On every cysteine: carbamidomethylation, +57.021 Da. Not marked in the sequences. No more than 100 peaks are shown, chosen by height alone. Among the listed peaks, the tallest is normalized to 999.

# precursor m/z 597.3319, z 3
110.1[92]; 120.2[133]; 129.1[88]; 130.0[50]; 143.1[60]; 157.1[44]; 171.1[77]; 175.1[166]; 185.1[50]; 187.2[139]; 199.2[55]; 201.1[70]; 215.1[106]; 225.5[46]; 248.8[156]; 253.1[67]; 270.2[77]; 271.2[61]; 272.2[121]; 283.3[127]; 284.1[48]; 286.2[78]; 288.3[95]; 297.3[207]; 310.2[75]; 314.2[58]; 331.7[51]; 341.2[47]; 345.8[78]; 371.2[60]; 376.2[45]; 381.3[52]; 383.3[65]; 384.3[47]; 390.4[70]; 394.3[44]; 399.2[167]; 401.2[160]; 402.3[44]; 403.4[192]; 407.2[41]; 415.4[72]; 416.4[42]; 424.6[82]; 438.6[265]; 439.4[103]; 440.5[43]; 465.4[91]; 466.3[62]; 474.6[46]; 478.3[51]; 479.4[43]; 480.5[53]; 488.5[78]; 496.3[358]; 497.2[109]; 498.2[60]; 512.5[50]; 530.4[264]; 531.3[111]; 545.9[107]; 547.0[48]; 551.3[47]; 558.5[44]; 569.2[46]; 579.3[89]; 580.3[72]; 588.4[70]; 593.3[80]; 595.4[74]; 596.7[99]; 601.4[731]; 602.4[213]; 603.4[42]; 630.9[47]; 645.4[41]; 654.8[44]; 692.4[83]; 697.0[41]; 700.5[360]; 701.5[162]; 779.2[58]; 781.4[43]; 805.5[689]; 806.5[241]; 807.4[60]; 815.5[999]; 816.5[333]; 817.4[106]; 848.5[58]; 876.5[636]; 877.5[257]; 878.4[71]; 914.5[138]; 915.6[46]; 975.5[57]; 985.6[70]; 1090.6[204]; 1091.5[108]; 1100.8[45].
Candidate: LREPPPDAVDVAELLR
Estimated probability: 0.99
PTMs: none
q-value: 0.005
Protein match: Malonyl-CoA-acyl carrier protein transacylase, mitochondrial (Mcat, Q8R3F5)
Residues: 23-38
Protein's organism: Mus musculus
Measured neutral mass: 1788.974 Da
Specificity: one end was not made by the enzyme
Residues whose order the peaks leave open: L1-E3
Identified fragments: 815.5 [y7], 601.4 [y5], 805.5 [b7], 876.5 [b8], 700.5 [y6], 496.3 [b4], 816.5 [y7 iso1], 438.6 [b8(2+)], 530.4 [y4], 877.5 [b8 iso1], 806.5 [b7 iso1], 602.4 [y5 iso1], 297.3 [b5(2+)], 1090.6 [b10], 403.4 [b7(2+)], 399.2 [b3], 175.1 [y1], 701.5 [y6 iso1], 401.2 [y3], 248.8 [b4(2+)], 914.5 [y8], 531.3 [y4 iso1], 497.2 [b4 iso1], 1091.5 [b10 iso1], 545.9 [b10(2+)], 288.3 [y2], 593.3 [b5], 985.6 [y9], 383.3 [y3-H2O], 371.2 [a3], 975.5 [b9], 381.3 [b3-H2O], 478.3 [b4-H2O], 630.9 [b12(2+)], 915.6 [y8 iso1], 1100.8 [y10], 402.3 [y3 iso1], 157.1 [y1-H2O]

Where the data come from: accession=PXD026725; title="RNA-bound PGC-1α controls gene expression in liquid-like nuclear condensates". Taxonomy: Mus musculus. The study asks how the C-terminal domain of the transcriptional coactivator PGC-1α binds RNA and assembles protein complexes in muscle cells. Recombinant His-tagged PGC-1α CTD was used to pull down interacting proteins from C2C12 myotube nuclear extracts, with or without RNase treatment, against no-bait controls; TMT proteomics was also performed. Proteolysis: trypsin. Fragment masses are of low resolution, good to about 0.5 m/z.